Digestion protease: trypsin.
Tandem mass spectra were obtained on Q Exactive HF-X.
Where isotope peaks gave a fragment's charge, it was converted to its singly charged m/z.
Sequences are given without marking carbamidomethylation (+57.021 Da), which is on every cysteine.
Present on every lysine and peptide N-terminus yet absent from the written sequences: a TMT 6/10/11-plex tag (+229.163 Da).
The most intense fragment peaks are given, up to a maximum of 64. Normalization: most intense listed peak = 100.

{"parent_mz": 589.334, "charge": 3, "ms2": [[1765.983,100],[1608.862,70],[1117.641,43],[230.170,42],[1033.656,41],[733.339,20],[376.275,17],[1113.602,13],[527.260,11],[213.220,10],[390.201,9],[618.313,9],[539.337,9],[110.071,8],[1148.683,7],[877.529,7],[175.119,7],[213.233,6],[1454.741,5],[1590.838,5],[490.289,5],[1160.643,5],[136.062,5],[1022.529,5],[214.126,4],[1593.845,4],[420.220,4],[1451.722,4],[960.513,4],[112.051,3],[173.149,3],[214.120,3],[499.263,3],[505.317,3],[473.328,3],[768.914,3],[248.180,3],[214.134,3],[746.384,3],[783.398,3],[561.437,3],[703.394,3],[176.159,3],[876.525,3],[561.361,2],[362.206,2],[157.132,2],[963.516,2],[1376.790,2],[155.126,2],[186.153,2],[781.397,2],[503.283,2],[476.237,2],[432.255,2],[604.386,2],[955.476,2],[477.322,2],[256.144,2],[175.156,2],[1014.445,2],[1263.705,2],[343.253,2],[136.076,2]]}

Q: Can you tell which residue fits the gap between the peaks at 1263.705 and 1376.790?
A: The spacing comes out at 113.085. That corresponds to leucine or isoleucine (L/I), residue mass 113.084.

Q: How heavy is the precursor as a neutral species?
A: 1764.980 Da, found by subtracting 1.00728 from the m/z and multiplying the difference by 3.

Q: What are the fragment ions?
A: 376.275 -> y1 +K | 539.337 -> y2 +Y | 1033.656 -> y4 +HK | 1148.683 -> y5 +D | 1263.705 -> y6 +D | 1376.790 -> y7 +L | 390.201 -> b1 +C | 503.283 -> b2 +L | 618.313 -> b3 +D | 733.339 -> b4 +D | 362.206 -> a1 | 1765.983 -> prec | 110.071 -> imm(H) | 136.076 -> imm(Y) | 230.170 -> intact tag

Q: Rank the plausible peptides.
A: CLDDHKYK (prob. 99%)

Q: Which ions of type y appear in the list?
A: y1, y2, y4, y5, y6 and y7.